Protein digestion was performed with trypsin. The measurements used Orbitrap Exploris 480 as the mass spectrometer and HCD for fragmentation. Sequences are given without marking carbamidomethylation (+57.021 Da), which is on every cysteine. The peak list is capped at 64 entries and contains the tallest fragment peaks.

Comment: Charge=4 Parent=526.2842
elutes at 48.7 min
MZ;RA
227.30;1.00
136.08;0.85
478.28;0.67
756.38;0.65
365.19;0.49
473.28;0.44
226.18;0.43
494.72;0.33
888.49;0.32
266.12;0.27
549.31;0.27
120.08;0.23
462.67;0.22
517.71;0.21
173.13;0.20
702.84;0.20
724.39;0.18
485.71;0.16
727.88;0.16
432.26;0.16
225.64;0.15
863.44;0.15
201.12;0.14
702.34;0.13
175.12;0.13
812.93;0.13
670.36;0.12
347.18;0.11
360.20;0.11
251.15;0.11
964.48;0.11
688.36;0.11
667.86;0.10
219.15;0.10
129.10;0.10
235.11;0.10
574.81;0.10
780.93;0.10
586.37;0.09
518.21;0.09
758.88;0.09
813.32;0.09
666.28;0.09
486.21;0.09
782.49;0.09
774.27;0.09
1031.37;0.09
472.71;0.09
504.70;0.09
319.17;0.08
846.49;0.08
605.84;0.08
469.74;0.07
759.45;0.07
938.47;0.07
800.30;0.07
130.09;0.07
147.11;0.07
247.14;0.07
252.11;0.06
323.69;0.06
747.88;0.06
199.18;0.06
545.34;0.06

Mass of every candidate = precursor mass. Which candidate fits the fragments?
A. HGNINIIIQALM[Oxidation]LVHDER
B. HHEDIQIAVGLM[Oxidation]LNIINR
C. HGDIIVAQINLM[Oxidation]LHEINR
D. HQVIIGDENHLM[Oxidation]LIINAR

(D)
Counting the matched b and y ions gives 2 for A, 1 for B, 1 for C and 15 for D.

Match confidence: 0.99
Explained peaks: y1 = 175.12 | b2 = 266.12 | b3-H2O = 347.18 | y3 = 360.20 | b3 = 365.19 | y4 = 473.28 | b4 = 478.28 | y5 = 586.37 | y10^2+ = 605.84 | y11^2+ = 670.36 | b12^2+ = 702.34 | b12^2+ iso1 = 702.84 | y13-CH4SO^2+ = 724.39 | y12^2+ = 727.88 | y13-NH3^2+ = 747.88 | y13^2+ = 756.38 | b13^2+ = 758.88 | y14-CH4SO^2+ = 780.93 | y7-CH4SO = 782.49 | y14^2+ = 812.93 | y7 = 846.49